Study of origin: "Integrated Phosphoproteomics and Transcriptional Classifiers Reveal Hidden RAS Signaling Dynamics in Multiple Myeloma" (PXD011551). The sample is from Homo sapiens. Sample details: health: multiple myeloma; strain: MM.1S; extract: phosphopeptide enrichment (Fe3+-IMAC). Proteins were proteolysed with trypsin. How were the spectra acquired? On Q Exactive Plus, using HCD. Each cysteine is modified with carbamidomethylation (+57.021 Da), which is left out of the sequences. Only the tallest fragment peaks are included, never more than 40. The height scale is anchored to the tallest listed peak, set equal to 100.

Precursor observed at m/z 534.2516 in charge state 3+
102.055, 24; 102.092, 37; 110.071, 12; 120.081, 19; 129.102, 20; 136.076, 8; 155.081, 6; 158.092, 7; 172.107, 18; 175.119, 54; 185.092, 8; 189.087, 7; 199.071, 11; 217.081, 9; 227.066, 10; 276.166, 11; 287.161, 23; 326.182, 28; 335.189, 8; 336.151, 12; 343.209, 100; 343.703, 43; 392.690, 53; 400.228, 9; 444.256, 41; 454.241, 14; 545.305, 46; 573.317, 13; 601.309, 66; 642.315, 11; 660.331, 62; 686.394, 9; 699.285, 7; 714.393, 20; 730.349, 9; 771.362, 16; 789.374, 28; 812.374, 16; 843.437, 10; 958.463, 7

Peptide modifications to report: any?
Yes. Modification list: phosphorylation on S4.

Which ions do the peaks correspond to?
102.055 is imm(E), 120.081 is imm(F), 158.092 is y1-NH3, 172.107 is y3++, 175.119 is y1, 189.087 is internal DT-CO, 199.071 is internal DT-H2O, 217.081 is internal DT, 326.182 is y3-NH3, 343.209 is y3, 444.256 is y4, 454.241 is b4-H3PO4, 545.305 is y5, 601.309 is b5-H3PO4, 642.315 is y6-H2O, 660.331 is y6, 699.285 is b5, 714.393 is b6-H3PO4, 771.362 is y7-H2O, 789.374 is y7, 812.374 is b6, 843.437 is b7-H3PO4, 958.463 is b8-H3PO4

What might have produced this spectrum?
LDRS(+79.97)FLEDTTPAR
Confidence: 0.99

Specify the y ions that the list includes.
y1, y3, y4, y5, y6 and y7.

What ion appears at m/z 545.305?
It is y5 at m/z 545.305: the last 5 residues (TTPAR), charge 1+.

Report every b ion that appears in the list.
b5 and b6.

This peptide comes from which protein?
Rab-like protein 6 (RABL6, Q3YEC7), residues 399 to 411.